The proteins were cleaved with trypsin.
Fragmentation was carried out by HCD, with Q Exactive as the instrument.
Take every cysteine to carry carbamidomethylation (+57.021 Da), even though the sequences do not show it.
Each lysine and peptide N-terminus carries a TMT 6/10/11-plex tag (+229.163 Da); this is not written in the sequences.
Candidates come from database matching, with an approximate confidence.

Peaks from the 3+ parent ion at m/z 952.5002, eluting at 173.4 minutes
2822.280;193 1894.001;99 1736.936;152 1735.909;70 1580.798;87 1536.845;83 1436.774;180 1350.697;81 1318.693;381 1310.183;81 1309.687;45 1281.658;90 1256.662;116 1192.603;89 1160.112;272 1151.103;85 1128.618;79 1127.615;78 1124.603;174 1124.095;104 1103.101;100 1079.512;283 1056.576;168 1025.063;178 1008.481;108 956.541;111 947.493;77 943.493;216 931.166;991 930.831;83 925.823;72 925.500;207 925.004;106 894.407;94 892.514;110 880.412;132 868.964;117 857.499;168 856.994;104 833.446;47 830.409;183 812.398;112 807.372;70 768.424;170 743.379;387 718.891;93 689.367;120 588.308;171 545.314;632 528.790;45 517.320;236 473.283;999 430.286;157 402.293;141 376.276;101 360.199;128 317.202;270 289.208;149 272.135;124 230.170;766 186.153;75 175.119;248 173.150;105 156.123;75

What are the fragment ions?
473.283 y4, 931.166 p-CH4SO^3, 230.170 cleaved tag, 545.314 b3, 743.379 b5-CH4SO, 1079.512 y9, 317.202 b1, 175.119 y1, 517.320 a3, 943.493 b7-CH4SO, 925.500 y14^2+i, 830.409 b6-CH4SO, 1436.774 y10, 1025.063 y16^2, 588.308 y5, 768.424 y11^2, 1056.576 b8-CH4SO, 430.286 b2, 289.208 a1, 402.293 a2, 880.412 y7, 360.199 y3, 272.135 y2-NH3, 1256.662 b10-CH4SO, 1008.481 y8, 925.004 y14^2, 894.407 b6, 718.891 y10^2, 1128.618 b9-CH4SO+i, 1127.615 b9-CH4SO, 1735.909 y13, 807.372 b5

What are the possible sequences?
SLDM[Oxidation]DSIIAEVKAQYEDIANR
How sure: 0.99
Not ruled out: none

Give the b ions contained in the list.
b1, b2, b3, b5 and b6.

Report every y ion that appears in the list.
y1, y3, y4, y5, y7, y8, y9, y10, y11, y13, y14 and y16.